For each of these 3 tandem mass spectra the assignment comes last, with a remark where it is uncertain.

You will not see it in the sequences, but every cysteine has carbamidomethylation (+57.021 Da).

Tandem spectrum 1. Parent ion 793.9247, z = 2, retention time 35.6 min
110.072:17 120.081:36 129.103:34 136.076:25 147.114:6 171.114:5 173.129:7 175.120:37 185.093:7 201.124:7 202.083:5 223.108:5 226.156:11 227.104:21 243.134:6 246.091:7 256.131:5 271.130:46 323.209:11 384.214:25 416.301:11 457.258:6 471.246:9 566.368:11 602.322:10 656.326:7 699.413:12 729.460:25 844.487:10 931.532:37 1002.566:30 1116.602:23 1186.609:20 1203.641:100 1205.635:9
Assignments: 1203.641 is y_11, 271.130 is b_2, 175.120 is y_1, 931.532 is y_8, 1002.566 is y_9, 384.214 is b_3, 729.460 is y_6, 1116.602 is y_10, 1186.609 is y_11-17, 416.301 is y_3, 602.322 is y_11^2, 844.487 is y_7, 471.246 is b_4, 201.124 is int(IS), 173.129 is int(IS-28), 656.326 is b_6, 243.134 is a_2, 457.258 is y_8-18^2, 202.083 is int(SN)
Proposed sequence: [Formyl]-ELISNASDALEKLR (confidence 0.85)

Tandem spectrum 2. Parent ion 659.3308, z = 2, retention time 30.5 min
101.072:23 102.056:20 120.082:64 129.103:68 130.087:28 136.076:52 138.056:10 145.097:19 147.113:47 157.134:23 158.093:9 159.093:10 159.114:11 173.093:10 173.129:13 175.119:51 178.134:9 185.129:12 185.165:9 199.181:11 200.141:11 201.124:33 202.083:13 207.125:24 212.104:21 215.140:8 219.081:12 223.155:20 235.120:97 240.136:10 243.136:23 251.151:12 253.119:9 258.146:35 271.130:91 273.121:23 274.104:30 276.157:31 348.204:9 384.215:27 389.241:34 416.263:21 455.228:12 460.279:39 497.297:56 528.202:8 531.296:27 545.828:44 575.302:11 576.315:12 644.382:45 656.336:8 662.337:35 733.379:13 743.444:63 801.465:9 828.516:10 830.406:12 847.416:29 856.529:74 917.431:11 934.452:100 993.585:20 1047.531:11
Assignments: 934.452 is y_9, 271.130 is b_2, 129.103 is y_1-18, 147.113 is y_1, 460.279 is y_4, 662.337 is y_6, 258.146 is y_2-18, 389.241 is y_3, 276.157 is y_2, 274.104 is int(ASD), 847.416 is y_8, 130.087 is y_1-17, 384.215 is b_3, 273.121 is int(SNA), 243.136 is a_2, 102.056 is imm(E), 733.379 is y_7, 1047.531 is y_10, 917.431 is y_9-17, 575.302 is y_5, 253.119 is b_2-18, 656.336 is b_6
Proposed sequence: [Formyl]-ELISNASDALEK (confidence 0.85)

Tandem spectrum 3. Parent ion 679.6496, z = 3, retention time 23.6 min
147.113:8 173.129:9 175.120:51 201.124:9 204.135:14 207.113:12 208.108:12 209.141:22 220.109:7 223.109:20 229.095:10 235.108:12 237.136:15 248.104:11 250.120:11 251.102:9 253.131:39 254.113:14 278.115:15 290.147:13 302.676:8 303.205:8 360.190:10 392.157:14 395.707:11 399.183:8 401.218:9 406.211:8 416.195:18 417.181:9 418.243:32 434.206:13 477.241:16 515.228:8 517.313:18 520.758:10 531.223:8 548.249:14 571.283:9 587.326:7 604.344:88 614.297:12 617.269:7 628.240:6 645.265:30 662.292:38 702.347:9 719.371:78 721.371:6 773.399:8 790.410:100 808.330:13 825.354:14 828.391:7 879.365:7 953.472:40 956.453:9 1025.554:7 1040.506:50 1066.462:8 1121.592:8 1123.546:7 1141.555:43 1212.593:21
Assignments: none
Proposed sequence: no confident match

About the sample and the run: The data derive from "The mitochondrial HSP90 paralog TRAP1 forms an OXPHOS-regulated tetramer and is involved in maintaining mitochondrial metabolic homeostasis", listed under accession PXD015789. Sample origin: Homo sapiens. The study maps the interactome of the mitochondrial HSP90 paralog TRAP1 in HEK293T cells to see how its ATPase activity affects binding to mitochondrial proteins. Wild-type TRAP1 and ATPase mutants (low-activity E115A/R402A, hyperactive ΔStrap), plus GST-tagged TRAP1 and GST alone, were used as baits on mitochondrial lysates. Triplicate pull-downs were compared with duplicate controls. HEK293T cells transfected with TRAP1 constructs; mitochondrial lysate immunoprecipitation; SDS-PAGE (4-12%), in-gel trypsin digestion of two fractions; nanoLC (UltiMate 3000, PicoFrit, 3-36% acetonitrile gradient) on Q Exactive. Cleaved with trypsin. For these measurements the instrument was Q Exactive and fragmentation was done by HCD.